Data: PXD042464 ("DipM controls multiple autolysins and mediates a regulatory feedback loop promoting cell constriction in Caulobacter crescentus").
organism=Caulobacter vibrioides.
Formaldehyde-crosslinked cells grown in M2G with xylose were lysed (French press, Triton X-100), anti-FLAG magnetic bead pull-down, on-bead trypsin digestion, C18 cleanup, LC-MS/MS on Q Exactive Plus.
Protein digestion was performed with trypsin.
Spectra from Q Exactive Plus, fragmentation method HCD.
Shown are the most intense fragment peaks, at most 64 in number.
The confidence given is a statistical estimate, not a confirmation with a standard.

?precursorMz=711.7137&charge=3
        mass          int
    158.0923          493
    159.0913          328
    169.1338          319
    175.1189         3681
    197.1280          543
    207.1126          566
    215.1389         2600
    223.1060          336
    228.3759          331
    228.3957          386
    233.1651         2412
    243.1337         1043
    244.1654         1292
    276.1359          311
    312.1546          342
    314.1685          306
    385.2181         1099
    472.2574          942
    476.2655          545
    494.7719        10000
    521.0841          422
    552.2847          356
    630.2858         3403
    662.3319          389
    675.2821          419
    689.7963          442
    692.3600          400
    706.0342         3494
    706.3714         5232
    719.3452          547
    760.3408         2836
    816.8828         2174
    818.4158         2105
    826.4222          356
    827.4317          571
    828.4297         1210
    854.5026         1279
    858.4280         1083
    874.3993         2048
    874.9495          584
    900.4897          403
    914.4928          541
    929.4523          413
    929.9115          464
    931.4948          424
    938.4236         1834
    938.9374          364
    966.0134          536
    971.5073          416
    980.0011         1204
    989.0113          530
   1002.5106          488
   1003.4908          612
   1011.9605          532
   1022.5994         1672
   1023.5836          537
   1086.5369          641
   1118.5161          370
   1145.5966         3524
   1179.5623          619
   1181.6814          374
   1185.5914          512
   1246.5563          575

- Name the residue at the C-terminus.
  The residue is arginine (R).

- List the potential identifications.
  RVEYGNVIVDLGRGEGIMR
Estimated confidence: secure, 99%
Other possibilities: -

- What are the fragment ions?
  y9 2+ (494.77), parent-NH3 3+ iso1 (706.37), y1 (175.12), b10 (1145.60), parent-NH3 3+ (706.03), b7 (818.42), b18 2+ (980.00), b3 (385.22), y8-NH3 (858.43), y10-NH3 (1086.54), y16 2+ (874.95), b6 (719.35), y4 (476.27), b17 2+ (914.49), y18 2+ (989.01), y11-NH3 (1185.59), y1-NH3 (158.09), b8 (931.49), y9-NH3 (971.51), y6 (662.33), y10 2+ (552.28)

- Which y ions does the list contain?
  y1, y4, y6, y9, y10, y16 and y18.